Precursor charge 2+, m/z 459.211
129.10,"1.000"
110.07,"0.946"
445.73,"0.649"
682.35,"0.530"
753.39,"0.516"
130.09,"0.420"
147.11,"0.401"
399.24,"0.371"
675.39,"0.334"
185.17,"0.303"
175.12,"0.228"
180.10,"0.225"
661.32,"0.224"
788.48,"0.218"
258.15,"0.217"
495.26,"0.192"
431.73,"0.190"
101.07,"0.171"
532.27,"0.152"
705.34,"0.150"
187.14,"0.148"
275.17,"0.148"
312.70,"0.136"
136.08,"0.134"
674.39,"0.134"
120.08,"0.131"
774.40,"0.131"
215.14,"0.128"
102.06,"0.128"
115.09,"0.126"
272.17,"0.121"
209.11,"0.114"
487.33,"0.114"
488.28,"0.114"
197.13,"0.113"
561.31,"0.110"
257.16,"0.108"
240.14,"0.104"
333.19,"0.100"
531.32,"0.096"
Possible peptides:
1) IM[Oxidation]FSEM[Oxidation]K, low, 60%
2) other, low, 40%
Precursor neutral mass: 916.407 Da
Explained peaks:
147.11: y1
129.10: y1-H2O
130.09: y1-NH3
197.13: b2-CH4SO
102.06: E immonium
120.08: F immonium

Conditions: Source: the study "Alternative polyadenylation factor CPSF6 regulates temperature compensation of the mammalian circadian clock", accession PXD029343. The sample was sourced from Homo sapiens. The sample: strain: U-2 OS; material: cells. Proteolytic enzyme: trypsin. How were the spectra acquired? On Q Exactive HF, using HCD.